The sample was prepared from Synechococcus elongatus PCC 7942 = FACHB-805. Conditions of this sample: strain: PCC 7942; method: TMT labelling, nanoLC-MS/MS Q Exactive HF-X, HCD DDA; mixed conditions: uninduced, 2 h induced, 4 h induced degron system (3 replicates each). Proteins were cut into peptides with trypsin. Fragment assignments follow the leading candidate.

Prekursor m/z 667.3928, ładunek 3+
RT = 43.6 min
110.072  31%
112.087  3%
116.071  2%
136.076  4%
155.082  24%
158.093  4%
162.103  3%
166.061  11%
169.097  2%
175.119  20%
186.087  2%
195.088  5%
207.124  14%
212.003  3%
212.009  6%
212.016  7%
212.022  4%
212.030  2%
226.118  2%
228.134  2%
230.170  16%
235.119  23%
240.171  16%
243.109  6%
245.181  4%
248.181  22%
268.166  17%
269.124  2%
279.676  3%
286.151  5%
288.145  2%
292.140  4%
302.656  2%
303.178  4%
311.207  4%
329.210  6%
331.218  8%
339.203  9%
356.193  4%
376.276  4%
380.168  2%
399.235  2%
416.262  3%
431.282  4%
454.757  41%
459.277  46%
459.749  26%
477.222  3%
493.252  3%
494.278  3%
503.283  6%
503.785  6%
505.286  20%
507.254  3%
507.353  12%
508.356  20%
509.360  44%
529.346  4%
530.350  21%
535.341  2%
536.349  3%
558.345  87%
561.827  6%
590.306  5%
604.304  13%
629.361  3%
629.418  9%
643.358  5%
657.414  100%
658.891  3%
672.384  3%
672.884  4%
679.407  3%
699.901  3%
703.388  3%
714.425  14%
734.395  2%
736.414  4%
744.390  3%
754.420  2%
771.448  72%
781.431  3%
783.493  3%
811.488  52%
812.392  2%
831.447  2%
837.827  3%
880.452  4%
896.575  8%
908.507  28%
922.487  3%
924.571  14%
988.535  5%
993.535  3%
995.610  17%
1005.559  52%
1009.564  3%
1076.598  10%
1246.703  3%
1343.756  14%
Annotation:
175.119  y1
303.178  y2
416.262  y3
529.346  y4
714.425  y6
771.448  y7
908.507  y8
454.757  y8^2+
1005.559  y9
503.283  y9^2+
1076.598  y10
1246.703  y12
331.218  b1
459.277  b2
558.345  b3
657.414  b4
811.488  b6
924.571  b7
995.610  b8
1343.756  b12
672.384  b12^2+
736.414  b13^2+
158.093  y1-NH3
286.151  y2-NH3
399.235  y3-NH3
754.420  y7-NH3
988.535  y9-NH3
431.282  a2
530.350  a3
629.418  a4
783.493  a6
896.575  a7
155.082  internal-PG
169.097  internal-AP
186.087  internal-GQ
195.088  internal-HG
207.124  internal-PH-CO
228.134  internal-QV
235.119  internal-PH
243.109  internal-GGQ
268.166  internal-PGI
292.140  internal-PHG
339.203  internal-PGIA
356.193  internal-GGQL
380.168  internal-HGGQ
477.222  internal-PHGGQ
590.306  internal-PHGGQL
110.072  immonium H
112.087  immonium R-NH3
230.170  tag ion
503.785  y9^2+ isotope
672.884  b12^2+ isotope
Best hit: [TMT6plex]-TQVVPGIAPHGGQLIQR, 99%
PTMs: a TMT 6/10/11-plex tag on the N-terminus; Precursor mass error: +1.8 ppm; Cleavages seen: 16 of 16; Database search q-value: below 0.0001; Precursor neutral mass: 1999.157 Da; Residues whose order the peaks leave open: none
Likely co-fragmented peptide: [TMT6plex]-NRPVPTDLYLPSGTSR/3 at m/z 668.04, with y5 507.254, y6 604.304, y8 880.452, y9 993.535, b7 1009.564